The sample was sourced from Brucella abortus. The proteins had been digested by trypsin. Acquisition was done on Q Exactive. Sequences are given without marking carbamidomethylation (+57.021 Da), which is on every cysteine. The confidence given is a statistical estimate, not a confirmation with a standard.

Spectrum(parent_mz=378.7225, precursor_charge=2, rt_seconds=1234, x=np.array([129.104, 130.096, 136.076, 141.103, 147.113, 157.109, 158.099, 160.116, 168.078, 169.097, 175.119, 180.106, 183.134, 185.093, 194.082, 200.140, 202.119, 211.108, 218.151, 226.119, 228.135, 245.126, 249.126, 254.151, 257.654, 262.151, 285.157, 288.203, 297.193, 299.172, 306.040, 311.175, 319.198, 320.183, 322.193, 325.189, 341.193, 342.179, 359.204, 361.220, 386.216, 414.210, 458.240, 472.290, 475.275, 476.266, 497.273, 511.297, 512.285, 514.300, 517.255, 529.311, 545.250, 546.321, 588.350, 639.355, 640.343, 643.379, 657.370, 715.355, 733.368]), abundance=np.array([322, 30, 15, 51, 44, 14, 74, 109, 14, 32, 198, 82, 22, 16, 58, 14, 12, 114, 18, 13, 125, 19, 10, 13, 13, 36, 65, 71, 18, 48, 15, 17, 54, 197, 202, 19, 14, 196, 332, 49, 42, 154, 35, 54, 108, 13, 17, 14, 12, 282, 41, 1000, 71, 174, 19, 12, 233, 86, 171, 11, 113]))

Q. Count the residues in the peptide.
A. 7 residues in total.

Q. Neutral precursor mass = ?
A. 755.430 Da, found by subtracting 1.00728 from the m/z and multiplying the difference by 2.

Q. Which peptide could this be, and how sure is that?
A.
1) VQGLPSR (confidence 99%)

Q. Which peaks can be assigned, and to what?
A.
157.109,y1-H2O
175.119,y1
185.093,PS internal
200.140,a2
211.108,b2-NH3
228.135,b2
245.126,y2-NH3
262.151,y2
285.157,b3
299.172,QGL internal
320.183,y6-H2O++
341.193,y3-H2O
342.179,y3-NH3
359.204,y3
472.290,y4
511.297,y5-H2O
512.285,y5-NH3
529.311,y5
639.355,y6-H2O
640.343,y6-NH3
657.370,y6

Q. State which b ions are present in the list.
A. b2 and b3.

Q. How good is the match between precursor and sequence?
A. The mass error is +1.9 ppm, as the calculated m/z is 378.7218.

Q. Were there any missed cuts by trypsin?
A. No.

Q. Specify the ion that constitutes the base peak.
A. It is y5 at m/z 529.311: the last 5 residues (GLPSR), charge 1+.